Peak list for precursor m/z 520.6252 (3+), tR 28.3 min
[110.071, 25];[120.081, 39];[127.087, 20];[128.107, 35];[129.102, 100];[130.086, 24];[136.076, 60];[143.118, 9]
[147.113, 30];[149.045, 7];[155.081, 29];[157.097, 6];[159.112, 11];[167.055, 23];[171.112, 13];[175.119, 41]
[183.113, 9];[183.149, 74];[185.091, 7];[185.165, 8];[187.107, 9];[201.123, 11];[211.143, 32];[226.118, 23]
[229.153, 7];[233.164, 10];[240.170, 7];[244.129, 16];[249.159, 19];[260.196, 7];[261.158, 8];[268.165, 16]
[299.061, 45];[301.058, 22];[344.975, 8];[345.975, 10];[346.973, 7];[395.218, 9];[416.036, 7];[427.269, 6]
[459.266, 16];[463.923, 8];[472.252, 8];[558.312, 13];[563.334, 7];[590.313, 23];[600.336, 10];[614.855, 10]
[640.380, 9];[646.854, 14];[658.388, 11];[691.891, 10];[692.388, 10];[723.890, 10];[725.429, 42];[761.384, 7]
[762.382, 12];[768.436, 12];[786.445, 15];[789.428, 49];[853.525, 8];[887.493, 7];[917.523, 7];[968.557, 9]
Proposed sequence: IGPLFDKPEIM[Oxidation]KR
P(correct): 99%
Monoisotopic mass: 1558.8541 Da
Precursor error: -0.2 ppm
Backbone bonds with an ion: 8 of 12
From protein: SAGA complex subunit NGG1 (NGG1, P32494)
Observed mass: 1558.854 Da
Interpreted peaks:
y1 175.119
y4 563.334
y6 789.428
y6^2 395.218
y7 917.523
y7^2 459.266
y9^2 590.313
y10^2 646.854
y11^3 463.923
y12^2 723.890
b2 171.112
b3 268.165
y6-CH4SO 725.429
y7-CH4SO 853.525
y7-CH4SO^2 427.269
y8-CH4SO 968.557
y9-CH4SO^2 558.312
y10-CH4SO^2 614.855
y12-CH4SO^2 691.891
a2 143.118
a3 240.170
F immonium 120.081
y12-CH4SO^2 13C 692.388

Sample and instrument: Organism(s): Saccharomyces cerevisiae. The study maps sites on the H3K79 methyltransferase Dot1p that are phosphorylated by the MAP kinase Hog1p, using in vitro kinase assays with dead-kinase controls (Hog1p-K52R, Hog1p-D144A) to rule out co-purified kinases. This entry holds one run: Dot1p purified from a yeast hog1 slt2 double-knockout strain. The sample: material: purified Dot1p protein (gel band). Cleavage enzyme: trypsin. Source instrument: Q Exactive HF.